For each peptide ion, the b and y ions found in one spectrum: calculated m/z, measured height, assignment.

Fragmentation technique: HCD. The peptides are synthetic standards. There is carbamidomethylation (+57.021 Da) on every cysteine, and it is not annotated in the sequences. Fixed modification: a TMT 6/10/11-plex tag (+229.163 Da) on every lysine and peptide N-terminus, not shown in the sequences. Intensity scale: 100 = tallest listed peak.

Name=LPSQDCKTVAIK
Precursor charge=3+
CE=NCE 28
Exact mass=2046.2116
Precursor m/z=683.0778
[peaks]
* 343.254 | 55 b1
* 376.276 | 24 y1
* 440.307 | 1 b2
* 489.360 | 10 y2
* 527.339 | 2 b3
* 559.389 | 5 y6++
* 560.397 | 19 y3
* 639.404 | 44 y7++
* 644.360 | 6 b7++
* 655.398 | 3 b4
* 659.465 | 8 y4
* 694.884 | 6 b8++
* 696.918 | 6 y8++
* 744.418 | 7 b9++
* 760.513 | 9 y5
* 760.947 | 5 y9++
* 770.425 | 19 b5
* 779.937 | 9 b10++
* 804.463 | 6 y10++
* 836.479 | 5 b11++
* 852.990 | 100 y11++

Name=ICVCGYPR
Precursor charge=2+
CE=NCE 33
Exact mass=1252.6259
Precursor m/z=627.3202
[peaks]
* 175.119 | 36 y1
* 272.172 | 23 y2
* 343.254 | 45 b1
* 492.257 | 9 y4
* 503.285 | 29 b2
* 602.353 | 22 b3
* 652.287 | 17 y5
* 751.356 | 18 y6
* 762.384 | 23 b4
* 819.405 | 91 b5
* 911.386 | 100 y7
* 982.469 | 87 b6
* 1079.521 | 8 b7

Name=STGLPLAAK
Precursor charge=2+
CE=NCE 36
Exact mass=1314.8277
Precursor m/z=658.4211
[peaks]
* 317.202 | 15 b1
* 364.747 | 1 y5++
* 376.276 | 26 y1
* 418.250 | 9 b2
* 447.313 | 22 y2
* 475.271 | 39 b3
* 518.350 | 23 y3
* 588.355 | 76 b4
* 631.434 | 7 y4
* 685.408 | 5 b5
* 728.487 | 100 y5
* 798.492 | 15 b6
* 841.571 | 7 y6
* 869.529 | 16 b7
* 898.592 | 11 y7
* 940.567 | 8 b8
* 999.640 | 11 y8

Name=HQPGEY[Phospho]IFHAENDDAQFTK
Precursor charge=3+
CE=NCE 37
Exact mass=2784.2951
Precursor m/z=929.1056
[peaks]
* 325.185 | 3 b4++
* 367.229 | 56 b1
* 376.276 | 46 y1
* 389.706 | 23 b5++
* 477.323 | 41 y2
* 495.288 | 100 b2
* 511.221 | 86 b6++
* 567.763 | 22 b7++
* 624.392 | 43 y3
* 641.297 | 6 b8++
* 649.362 | 4 b4
* 709.826 | 17 b9++
* 745.345 | 9 b10++
* 752.450 | 19 y4
* 752.865 | 9 y11++
* 778.405 | 14 b5
* 809.866 | 7 b11++
* 823.488 | 35 y5
* 826.399 | 3 y12++
* 924.401 | 7 b13++
* 938.514 | 18 y6
* 981.915 | 6 b14++
* 1017.433 | 3 b15++
* 1021.434 | 17 b6
* 1053.541 | 13 y7
* 1134.518 | 19 b7
* 1167.584 | 12 y8
* 1281.587 | 25 b8
* 1296.627 | 18 y9
* 1367.664 | 17 y10
* 1504.723 | 6 y11

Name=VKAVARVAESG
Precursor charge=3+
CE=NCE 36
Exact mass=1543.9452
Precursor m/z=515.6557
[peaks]
* 163.071 | 70 y2
* 329.239 | 39 b1
* 343.752 | 26 b2++
* 379.270 | 43 b3++
* 428.805 | 83 b4++
* 464.323 | 33 b5++
* 608.864 | 100 y10++
* 627.427 | 15 b8++
* 689.358 | 33 y7
* 691.948 | 24 b9++
* 788.426 | 22 y8
* 859.463 | 28 y9

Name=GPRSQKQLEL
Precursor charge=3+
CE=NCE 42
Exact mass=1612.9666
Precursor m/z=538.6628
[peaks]
* 132.102 | 50 y1
* 261.145 | 12 y2
* 270.676 | 45 b3++
* 287.192 | 100 b1
* 314.192 | 25 b4++
* 374.229 | 5 y3
* 378.222 | 10 b5++
* 502.287 | 5 y4
* 540.346 | 25 b3
* 556.851 | 38 b6++
* 620.880 | 30 b7++
* 627.378 | 43 b4
* 741.943 | 8 b9++
* 755.436 | 45 b5
* 859.545 | 10 y5
* 987.604 | 5 y6
* 1074.636 | 10 y7